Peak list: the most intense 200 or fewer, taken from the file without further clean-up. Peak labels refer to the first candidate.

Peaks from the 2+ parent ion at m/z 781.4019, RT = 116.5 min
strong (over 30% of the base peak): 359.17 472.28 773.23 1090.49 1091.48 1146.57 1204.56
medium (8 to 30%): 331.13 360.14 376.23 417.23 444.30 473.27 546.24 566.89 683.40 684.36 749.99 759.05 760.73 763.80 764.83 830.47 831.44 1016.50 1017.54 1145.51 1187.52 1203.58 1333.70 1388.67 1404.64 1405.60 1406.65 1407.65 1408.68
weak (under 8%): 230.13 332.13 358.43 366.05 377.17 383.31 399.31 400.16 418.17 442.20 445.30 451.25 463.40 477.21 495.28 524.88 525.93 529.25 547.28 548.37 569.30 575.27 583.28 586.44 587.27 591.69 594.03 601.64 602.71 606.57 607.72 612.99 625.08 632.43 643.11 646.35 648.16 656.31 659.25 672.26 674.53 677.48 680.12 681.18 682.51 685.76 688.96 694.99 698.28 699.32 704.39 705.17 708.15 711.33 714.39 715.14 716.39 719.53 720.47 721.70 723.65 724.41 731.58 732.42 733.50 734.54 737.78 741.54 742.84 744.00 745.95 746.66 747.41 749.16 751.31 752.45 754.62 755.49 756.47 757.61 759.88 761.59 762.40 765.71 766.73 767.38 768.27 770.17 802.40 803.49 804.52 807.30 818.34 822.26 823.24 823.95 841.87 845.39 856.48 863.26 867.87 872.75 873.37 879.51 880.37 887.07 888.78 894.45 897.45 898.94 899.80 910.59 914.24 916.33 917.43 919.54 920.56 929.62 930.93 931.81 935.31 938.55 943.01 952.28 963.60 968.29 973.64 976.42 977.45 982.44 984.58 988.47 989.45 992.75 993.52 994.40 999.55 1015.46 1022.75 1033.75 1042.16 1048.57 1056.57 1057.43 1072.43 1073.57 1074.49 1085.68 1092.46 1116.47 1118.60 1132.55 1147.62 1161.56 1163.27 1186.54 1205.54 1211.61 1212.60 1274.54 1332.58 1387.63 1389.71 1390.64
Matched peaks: 331.13 a1, 359.17 b1, 360.14 b1 isotope, 417.23 y3, 418.17 y3 isotope, 444.30 a2, 472.28 b2, 529.25 y4-NH3, 546.24 y4, 547.28 y4 isotope, 569.30 b3, 683.40 b4, 732.42 y5, 773.23 precursor-NH3++, 830.47 b5, 976.42 y7-NH3, 993.52 y7, 1016.50 b6, 1090.49 y8, 1145.51 b7, 1186.54 y9-NH3, 1203.58 y9, 1387.63 b9
First choice: (tmt)-ELPNFWEQNR
Conf.: 0.99
Not ruled out: none found
Cleavages seen: 8 of 9
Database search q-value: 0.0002
Source protein: Carboxypeptidase D (CPD, O75976)
Residues: 773-782
Organism: Homo sapiens
Precursor neutral mass: 1560.789 Da
Residues whose order the peaks leave open: Q8-N9

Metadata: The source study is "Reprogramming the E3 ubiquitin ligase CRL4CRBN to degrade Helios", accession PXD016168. Taxonomy: Homo sapiens. Conditions of this sample: run type: fraction series; strain: Jurkat; material: cells; health: T-cell acute lymphoblastic leukemia cell line; time: 4 hours; tmt channels: vehicle (DMSO) x3, ALV1 1 µM, ALV2 1 µM; fraction: 1. Protease: trypsin. MS2 spectra: CID, acquired on Orbitrap Fusion Lumos. Fragments were measured at unit resolution, so match them within 0.5 m/z.